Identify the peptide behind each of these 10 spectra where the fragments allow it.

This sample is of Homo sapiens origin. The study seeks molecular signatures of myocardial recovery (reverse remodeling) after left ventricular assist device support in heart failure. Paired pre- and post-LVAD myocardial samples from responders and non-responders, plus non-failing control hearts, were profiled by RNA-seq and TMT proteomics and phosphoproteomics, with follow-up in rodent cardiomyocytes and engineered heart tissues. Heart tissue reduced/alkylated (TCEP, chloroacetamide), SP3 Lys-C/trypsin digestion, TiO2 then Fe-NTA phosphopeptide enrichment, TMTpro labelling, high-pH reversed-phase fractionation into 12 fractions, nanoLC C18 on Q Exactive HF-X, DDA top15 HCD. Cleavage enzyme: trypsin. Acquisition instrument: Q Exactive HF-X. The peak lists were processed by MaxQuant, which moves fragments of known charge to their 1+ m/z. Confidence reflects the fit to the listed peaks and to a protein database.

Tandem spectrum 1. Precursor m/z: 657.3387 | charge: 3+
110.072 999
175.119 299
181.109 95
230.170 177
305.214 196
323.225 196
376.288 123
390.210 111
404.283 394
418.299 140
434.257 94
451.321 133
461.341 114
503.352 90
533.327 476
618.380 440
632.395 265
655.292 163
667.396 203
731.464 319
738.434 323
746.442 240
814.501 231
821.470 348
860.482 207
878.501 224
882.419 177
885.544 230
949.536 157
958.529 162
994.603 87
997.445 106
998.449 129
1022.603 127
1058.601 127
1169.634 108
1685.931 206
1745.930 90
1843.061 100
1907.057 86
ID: [TMTpro]-VEVNNLN[Deamidated]NLNNHDR
How sure: 0.98
Close rivals: -
Peak identities:
110.072 999 H immonium
175.119 299 y1
181.109 95 ?
230.170 177 ?
305.214 196 intact tag
323.225 196 ?
376.288 123 a1
390.210 111 ?
404.283 394 b1
418.299 140 ?
434.257 94 ?
451.321 133 ?
461.341 114 ?
503.352 90 ?
533.327 476 b2
618.380 440 ?
632.395 265 b3
655.292 163 y5
667.396 203 ?
731.464 319 ?
738.434 323 ?
746.442 240 b4
814.501 231 ?
821.470 348 ?
860.482 207 b5
878.501 224 ?
882.419 177 y7
885.544 230 ?
949.536 157 ?
958.529 162 ?
994.603 87 ?
997.445 106 y8
998.449 129 y8 M+1
1022.603 127 ?
1058.601 127 ?
1169.634 108 ?
1685.931 206 ?
1745.930 90 ?
1843.061 100 ?
1907.057 86 ?

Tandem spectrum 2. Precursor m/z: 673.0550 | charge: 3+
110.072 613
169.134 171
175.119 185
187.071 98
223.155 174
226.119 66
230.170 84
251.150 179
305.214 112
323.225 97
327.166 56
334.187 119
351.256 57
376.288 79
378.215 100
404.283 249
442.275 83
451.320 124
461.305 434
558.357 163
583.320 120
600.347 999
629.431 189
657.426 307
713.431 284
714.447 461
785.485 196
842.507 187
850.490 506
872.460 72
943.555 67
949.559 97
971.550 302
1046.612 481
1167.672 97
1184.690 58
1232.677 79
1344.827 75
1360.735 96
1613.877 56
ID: [TMTpro]-VGPVGAGEPVHLPQTVR
How sure: 0.99
Close rivals: -
Peak identities:
110.072 613 H immonium
169.134 171 ?
175.119 185 y1
187.071 98 GE internal
223.155 174 HL-CO internal
226.119 66 PQ internal
230.170 84 ?
251.150 179 HL internal
305.214 112 intact tag
323.225 97 ?
327.166 56 PQT internal
334.187 119 PVH internal
351.256 57 ?
376.288 79 a1
378.215 100 ?
404.283 249 b1
442.275 83 ?
451.320 124 ?
461.305 434 b2
558.357 163 b3
583.320 120 y5-NH3
600.347 999 y5
629.431 189 a4
657.426 307 b4
713.431 284 y6
714.447 461 b5
785.485 196 b6
842.507 187 b7
850.490 506 y7
872.460 72 ?
943.555 67 a8
949.559 97 y8
971.550 302 b8
1046.612 481 y9
1167.672 97 b10
1184.690 58 ?
1232.677 79 y11
1344.827 75 ?
1360.735 96 y13
1613.877 56 y16

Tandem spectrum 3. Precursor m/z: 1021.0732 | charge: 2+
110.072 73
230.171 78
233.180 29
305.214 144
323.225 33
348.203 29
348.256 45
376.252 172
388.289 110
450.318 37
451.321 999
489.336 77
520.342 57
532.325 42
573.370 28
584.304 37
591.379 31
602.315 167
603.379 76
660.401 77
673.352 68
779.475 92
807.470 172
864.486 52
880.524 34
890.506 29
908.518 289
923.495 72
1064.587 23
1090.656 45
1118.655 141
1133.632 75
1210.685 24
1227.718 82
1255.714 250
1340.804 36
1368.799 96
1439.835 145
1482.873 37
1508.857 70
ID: [+304.2071]-ALNGFTPLHIAC[+47.9847]K[+304.2071]
How sure: 0.40
Close rivals: another sequence or form [0.60]
Peak identities:
110.072 73 H immonium
230.171 78 ?
233.180 29 ?
305.214 144 intact tag
323.225 33 ?
348.203 29 PLH internal
348.256 45 a1
376.252 172 b1
388.289 110 ?
450.318 37 ?
451.321 999 y1
489.336 77 b2
520.342 57 ?
532.325 42 PLHIA internal
573.370 28 ?
584.304 37 y2-H2O
591.379 31 ?
602.315 167 y2
603.379 76 b3
660.401 77 b4
673.352 68 y3
779.475 92 a5
807.470 172 b5
864.486 52 ?
880.524 34 a6
890.506 29 b6-H2O
908.518 289 b6
923.495 72 y5
1064.587 23 ?
1090.656 45 a8
1118.655 141 b8
1133.632 75 y7
1210.685 24 ?
1227.718 82 a9
1255.714 250 b9
1340.804 36 a10
1368.799 96 b10
1439.835 145 b11
1482.873 37 ?
1508.857 70 ?

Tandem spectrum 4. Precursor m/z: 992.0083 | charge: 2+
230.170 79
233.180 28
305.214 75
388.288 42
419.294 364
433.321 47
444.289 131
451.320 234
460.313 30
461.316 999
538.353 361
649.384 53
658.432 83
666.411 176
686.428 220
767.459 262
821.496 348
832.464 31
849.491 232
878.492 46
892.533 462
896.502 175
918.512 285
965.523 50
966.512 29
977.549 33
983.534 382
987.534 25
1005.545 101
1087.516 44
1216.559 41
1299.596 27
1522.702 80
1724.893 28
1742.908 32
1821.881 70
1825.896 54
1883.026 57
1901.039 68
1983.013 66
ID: [+304.2071]-RPQYC[+47.9847]SETQSK[+304.2071]
How sure: 0.40
Close rivals: another sequence or form [0.60]
Peak identities:
230.170 79 ?
233.180 28 ?
305.214 75 intact tag
388.288 42 ?
419.294 364 ?
433.321 47 a1
444.289 131 ?
451.320 234 y1
460.313 30 ?
461.316 999 b1
538.353 361 y2
649.384 53 y3-NH3
658.432 83 a3
666.411 176 y3
686.428 220 b3
767.459 262 y4
821.496 348 a4
832.464 31 b4-NH3
849.491 232 b4
878.492 46 y5-H2O
892.533 462 ?
896.502 175 y5
918.512 285 ?
965.523 50 y6-H2O
966.512 29 y6-NH3
977.549 33 ?
983.534 382 y6
987.534 25 ?
1005.545 101 ?
1087.516 44 b6
1216.559 41 b7
1299.596 27 b8-H2O
1522.702 80 y10
1724.893 28 ?
1742.908 32 ?
1821.881 70 ?
1825.896 54 ?
1883.026 57 ?
1901.039 68 ?
1983.013 66 p

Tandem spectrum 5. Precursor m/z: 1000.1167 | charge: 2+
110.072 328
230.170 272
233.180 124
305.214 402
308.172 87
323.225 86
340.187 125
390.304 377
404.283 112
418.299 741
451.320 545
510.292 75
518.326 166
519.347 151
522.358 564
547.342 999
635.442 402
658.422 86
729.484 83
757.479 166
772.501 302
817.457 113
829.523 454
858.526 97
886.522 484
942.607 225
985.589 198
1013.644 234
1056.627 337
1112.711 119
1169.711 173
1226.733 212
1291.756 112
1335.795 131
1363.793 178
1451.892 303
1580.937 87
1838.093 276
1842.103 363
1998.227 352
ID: [TMTpro]-IEPLEVALGHLAK[TMTpro] as its M+1 isotope
How sure: 0.99
Close rivals: -
Peak identities:
110.072 328 H immonium
230.170 272 ?
233.180 124 ?
305.214 402 intact tag
308.172 87 LGH internal
323.225 86 ?
340.187 125 EPL internal
390.304 377 a1
404.283 112 ?
418.299 741 b1
451.320 545 y1
510.292 75 PLEVA internal
518.326 166 ?
519.347 151 a2
522.358 564 y2
547.342 999 b2
635.442 402 y3
658.422 86 ?
729.484 83 a4
757.479 166 b4
772.501 302 y4
817.457 113 ?
829.523 454 y5
858.526 97 a5
886.522 484 b5
942.607 225 y6
985.589 198 b6
1013.644 234 y7
1056.627 337 b7
1112.711 119 y8
1169.711 173 b8
1226.733 212 b9
1291.756 112 ?
1335.795 131 a10
1363.793 178 b10
1451.892 303 y11
1580.937 87 y12
1838.093 276 ?
1842.103 363 ?
1998.227 352 p

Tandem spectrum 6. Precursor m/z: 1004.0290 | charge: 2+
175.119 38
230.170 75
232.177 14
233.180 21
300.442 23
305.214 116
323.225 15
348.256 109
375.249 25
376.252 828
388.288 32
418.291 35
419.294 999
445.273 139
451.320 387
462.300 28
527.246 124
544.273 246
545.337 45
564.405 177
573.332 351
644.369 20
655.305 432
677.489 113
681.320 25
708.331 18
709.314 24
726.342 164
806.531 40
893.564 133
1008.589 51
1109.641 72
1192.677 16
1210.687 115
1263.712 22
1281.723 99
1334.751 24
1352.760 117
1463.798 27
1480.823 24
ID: [+304.2071]-AC[+47.9847]QAATTDSELLK[+304.2071]
How sure: 0.40
Close rivals: another sequence or form [0.60]
Peak identities:
175.119 38 ?
230.170 75 ?
232.177 14 ?
233.180 21 ?
300.442 23 ?
305.214 116 intact tag
323.225 15 ?
348.256 109 a1
375.249 25 ?
376.252 828 b1
388.288 32 ?
418.291 35 ?
419.294 999 ?
445.273 139 ?
451.320 387 y1
462.300 28 ?
527.246 124 b2
544.273 246 ?
545.337 45 ?
564.405 177 y2
573.332 351 ?
644.369 20 ?
655.305 432 b3
677.489 113 y3
681.320 25 ?
708.331 18 b4-H2O
709.314 24 b4-NH3
726.342 164 b4
806.531 40 y4
893.564 133 y5
1008.589 51 y6
1109.641 72 y7
1192.677 16 y8-H2O
1210.687 115 y8
1263.712 22 y9-H2O
1281.723 99 y9
1334.751 24 y10-H2O
1352.760 117 y10
1463.798 27 y11-NH3
1480.823 24 y11

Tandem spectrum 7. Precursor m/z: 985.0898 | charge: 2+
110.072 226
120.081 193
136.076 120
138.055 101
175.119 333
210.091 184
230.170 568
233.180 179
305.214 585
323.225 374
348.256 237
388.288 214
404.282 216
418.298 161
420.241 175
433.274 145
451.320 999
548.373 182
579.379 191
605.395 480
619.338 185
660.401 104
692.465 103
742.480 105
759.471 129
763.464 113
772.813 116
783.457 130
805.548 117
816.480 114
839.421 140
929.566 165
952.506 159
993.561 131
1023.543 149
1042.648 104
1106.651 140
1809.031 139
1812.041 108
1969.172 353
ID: [TMTpro]-M[Oxidation]LSEVLLVSAPGK[TMTpro] as its M+1 isotope
How sure: 0.70
Close rivals: another sequence or form [0.30]
Peak identities:
110.072 226 ?
120.081 193 ?
136.076 120 ?
138.055 101 ?
175.119 333 ?
210.091 184 ?
230.170 568 ?
233.180 179 ?
305.214 585 intact tag
323.225 374 ?
348.256 237 ?
388.288 214 ?
404.282 216 ?
418.298 161 ?
420.241 175 ?
433.274 145 ?
451.320 999 y1
548.373 182 ?
579.379 191 ?
605.395 480 y3
619.338 185 ?
660.401 104 ?
692.465 103 ?
742.480 105 ?
759.471 129 ?
763.464 113 y5
772.813 116 ?
783.457 130 ?
805.548 117 ?
816.480 114 b5-CH4SO
839.421 140 ?
929.566 165 b6-CH4SO
952.506 159 ?
993.561 131 b6
1023.543 149 ?
1042.648 104 b7-CH4SO
1106.651 140 b7
1809.031 139 ?
1812.041 108 ?
1969.172 353 ?

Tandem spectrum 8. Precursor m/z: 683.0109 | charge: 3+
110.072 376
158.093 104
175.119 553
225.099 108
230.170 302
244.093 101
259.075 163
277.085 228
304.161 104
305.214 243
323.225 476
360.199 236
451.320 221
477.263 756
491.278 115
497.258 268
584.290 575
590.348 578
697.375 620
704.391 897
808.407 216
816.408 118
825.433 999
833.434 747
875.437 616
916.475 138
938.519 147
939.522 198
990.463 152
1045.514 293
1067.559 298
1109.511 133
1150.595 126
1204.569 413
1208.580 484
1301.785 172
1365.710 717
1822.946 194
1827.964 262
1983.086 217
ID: [TMTpro]-GDLNEM[Oxidation]EIQLSHANR
How sure: 0.99
Close rivals: -
Peak identities:
110.072 376 H immonium
158.093 104 y1-NH3
175.119 553 y1
225.099 108 SH internal
230.170 302 ?
244.093 101 NE internal
259.075 163 EM[Oxidation]-H2O internal
277.085 228 EM[Oxidation] internal
304.161 104 ?
305.214 243 intact tag
323.225 476 ?
360.199 236 y3
451.320 221 ?
477.263 756 b2
491.278 115 ?
497.258 268 y4
584.290 575 y5
590.348 578 b3
697.375 620 y6
704.391 897 b4
808.407 216 y7-NH3
816.408 118 b5-NH3
825.433 999 y7
833.434 747 b5
875.437 616 ?
916.475 138 b6-CH4SO
938.519 147 y8
939.522 198 ?
990.463 152 ?
1045.514 293 b7-CH4SO
1067.559 298 y9
1109.511 133 b7
1150.595 126 y10-CH4SO
1204.569 413 ?
1208.580 484 ?
1301.785 172 ?
1365.710 717 ?
1822.946 194 ?
1827.964 262 ?
1983.086 217 ?

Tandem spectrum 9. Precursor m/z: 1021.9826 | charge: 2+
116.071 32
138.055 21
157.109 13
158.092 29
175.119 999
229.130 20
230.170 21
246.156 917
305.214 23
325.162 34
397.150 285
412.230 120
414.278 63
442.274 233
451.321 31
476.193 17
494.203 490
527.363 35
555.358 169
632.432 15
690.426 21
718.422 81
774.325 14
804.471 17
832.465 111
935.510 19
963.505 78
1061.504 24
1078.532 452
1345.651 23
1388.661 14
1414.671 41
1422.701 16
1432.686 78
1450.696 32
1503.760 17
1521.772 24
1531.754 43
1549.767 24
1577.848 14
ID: [+304.2071]-HIYNMDPSTSVPC[+47.9847]AR
How sure: 0.40
Close rivals: another sequence or form [0.60]
Peak identities:
116.071 32 ?
138.055 21 ?
157.109 13 y1-H2O
158.092 29 y1-NH3
175.119 999 y1
229.130 20 y2-NH3
230.170 21 ?
246.156 917 y2
305.214 23 intact tag
325.162 34 ?
397.150 285 y3
412.230 120 ?
414.278 63 a1
442.274 233 b1
451.321 31 ?
476.193 17 y4-H2O
494.203 490 y4
527.363 35 a2
555.358 169 b2
632.432 15 ?
690.426 21 a3
718.422 81 b3
774.325 14 ?
804.471 17 a4
832.465 111 b4
935.510 19 a5
963.505 78 b5
1061.504 24 b6-NH3
1078.532 452 b6
1345.651 23 b9-H2O
1388.661 14 ?
1414.671 41 ?
1422.701 16 a10
1432.686 78 b10-H2O
1450.696 32 b10
1503.760 17 ?
1521.772 24 a11
1531.754 43 b11-H2O
1549.767 24 b11
1577.848 14 ?

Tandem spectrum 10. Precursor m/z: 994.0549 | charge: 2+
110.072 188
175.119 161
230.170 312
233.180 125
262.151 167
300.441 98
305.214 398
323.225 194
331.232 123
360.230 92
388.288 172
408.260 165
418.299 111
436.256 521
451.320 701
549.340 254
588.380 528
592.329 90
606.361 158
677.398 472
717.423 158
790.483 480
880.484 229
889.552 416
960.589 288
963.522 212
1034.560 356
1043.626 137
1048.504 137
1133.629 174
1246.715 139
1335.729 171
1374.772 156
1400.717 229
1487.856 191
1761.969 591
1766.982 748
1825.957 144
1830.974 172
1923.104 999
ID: [TMTpro]-MLGALVAM[Oxidation]YEHK[TMTpro]
How sure: 0.99
Close rivals: -
Peak identities:
110.072 188 H immonium
175.119 161 ?
230.170 312 ?
233.180 125 ?
262.151 167 ?
300.441 98 ?
305.214 398 intact tag
323.225 194 ?
331.232 123 ?
360.230 92 ?
388.288 172 ?
408.260 165 a1
418.299 111 ?
436.256 521 b1
451.320 701 y1
549.340 254 b2
588.380 528 y2
592.329 90 ?
606.361 158 b3
677.398 472 b4
717.423 158 y3
790.483 480 b5
880.484 229 y4
889.552 416 b6
960.589 288 b7
963.522 212 y5-CH4SO
1034.560 356 y6-CH4SO
1043.626 137 b8-CH4SO
1048.504 137 ?
1133.629 174 y7-CH4SO
1246.715 139 y8-CH4SO
1335.729 171 b10-CH4SO
1374.772 156 y10-CH4SO
1400.717 229 ?
1487.856 191 y11-CH4SO
1761.969 591 ?
1766.982 748 ?
1825.957 144 ?
1830.974 172 ?
1923.104 999 ?